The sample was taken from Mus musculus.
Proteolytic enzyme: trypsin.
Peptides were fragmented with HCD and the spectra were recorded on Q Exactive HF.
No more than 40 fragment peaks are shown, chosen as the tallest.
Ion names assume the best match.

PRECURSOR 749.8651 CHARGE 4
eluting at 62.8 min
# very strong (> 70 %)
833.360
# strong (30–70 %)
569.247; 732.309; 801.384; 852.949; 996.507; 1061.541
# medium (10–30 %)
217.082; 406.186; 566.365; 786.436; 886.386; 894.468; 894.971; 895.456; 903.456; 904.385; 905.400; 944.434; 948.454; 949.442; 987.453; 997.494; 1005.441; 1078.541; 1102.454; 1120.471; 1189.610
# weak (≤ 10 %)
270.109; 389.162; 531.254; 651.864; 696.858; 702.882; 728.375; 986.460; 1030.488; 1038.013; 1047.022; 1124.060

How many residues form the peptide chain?
The peptide is 26 residues long.

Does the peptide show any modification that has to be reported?
Yes. To report: carbamidomethylation on C24.

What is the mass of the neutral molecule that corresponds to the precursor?
Applying (m/z − 1.00728) × 4 yields 2995.431 Da.

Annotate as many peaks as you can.
406.186: y3 +C(+57.02)AR
569.247: y4 +Y
732.309: y5 +Y
833.360: y6 +T
904.385: y7 +A
1005.441: y8 +T
1120.471: y9 +D
217.082: b2 +DT
801.384: b7
948.454: b8 +F
1061.541: b9 +L
1189.610: b10 +K
651.864: b11^2+ +I
852.949: b15^2+
903.456: b16^2+ +T
996.507: b18^2+ +AD
1047.022: b19^2+ +T
389.162: y3-NH3
886.386: y7-H2O
987.453: y8-H2O
1102.454: y9-H2O
786.436: b14-H2O^2+
894.468: b16-H2O^2+
894.971: b16-NH3^2+
1038.013: b19-H2O^2+
1124.060: b21-H2O^2+

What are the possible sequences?
DTSRNQVFLKITSVDTADTATYYC(+57.02)AR (firm)

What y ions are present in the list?
y3, y4, y5, y6, y7, y8 and y9.

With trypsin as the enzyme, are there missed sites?
Cleavage was missed after R4 and K10, for a total of 2.